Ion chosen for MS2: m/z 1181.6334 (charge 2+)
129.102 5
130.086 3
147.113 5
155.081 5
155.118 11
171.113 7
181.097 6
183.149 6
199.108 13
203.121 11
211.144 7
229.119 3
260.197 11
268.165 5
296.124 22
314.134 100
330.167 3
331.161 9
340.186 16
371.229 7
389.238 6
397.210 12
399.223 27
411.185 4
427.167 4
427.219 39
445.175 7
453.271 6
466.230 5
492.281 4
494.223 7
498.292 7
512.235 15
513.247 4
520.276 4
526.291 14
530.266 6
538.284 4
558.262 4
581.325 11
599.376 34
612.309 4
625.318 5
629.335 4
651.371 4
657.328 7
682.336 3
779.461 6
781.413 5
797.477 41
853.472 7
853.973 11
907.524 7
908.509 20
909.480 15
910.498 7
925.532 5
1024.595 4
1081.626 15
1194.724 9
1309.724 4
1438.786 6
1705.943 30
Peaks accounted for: y1 +K = 147.113, y2 +L = 260.197, y3 +E = 389.238, y5 +PL = 599.376, y7 +PT = 797.477, y8 +Q = 925.532, y9 +V = 1024.595, y10 +G = 1081.626, y11 +L = 1194.724, y12 +D = 1309.724, y13 +E = 1438.786, y16 +PGL = 1705.943, y16 2+ = 853.472, b6 = 657.328, y1-H2O = 129.102, y1-NH3 = 130.086, y3-H2O = 371.229, y7-H2O = 779.461, y8-H2O = 907.524, y8-NH3 = 908.509, a2 = 203.121, a6 = 629.335, int LPG = 268.165, int PTD-H2O = 296.124, int PTD = 314.134, int TDL = 330.167, int PLE = 340.186, int PGLE = 397.210, int PTDL = 427.219, int MPTD = 445.175, int PLEL = 453.271, int PGLED = 512.235, int PTPLE = 538.284, int PGLEDL = 625.318, int PTPLEL = 651.371, y16 2+ isotope = 853.973
Peptide candidates: {"VMPTDLPGLEDLGVQPTPLELK": "near certain"}
PTMs: none; Precursor error: +0.9 ppm; Explained intensity: 71%; Cleavages seen: 12 of 21; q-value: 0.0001; Protein: NADH dehydrogenase [ubiquinone] 1 alpha subcomplex subunit 9, mitochondrial (Ndufa9, Q9DC69); Organism: Mus musculus

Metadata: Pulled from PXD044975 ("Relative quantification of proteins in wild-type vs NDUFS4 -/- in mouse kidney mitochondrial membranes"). Sample: Mus musculus. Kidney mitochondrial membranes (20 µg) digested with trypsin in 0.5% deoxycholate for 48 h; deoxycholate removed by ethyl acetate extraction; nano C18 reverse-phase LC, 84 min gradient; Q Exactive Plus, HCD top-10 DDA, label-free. Sample conditions: material: kidney mitochondrial membranes; genotype: Ndufs4 knockout (-/-); health: Leigh syndrome model; time: age 4-5 weeks. Proteins were subjected to digestion with trypsin. The peptide ions were fragmented by HCD.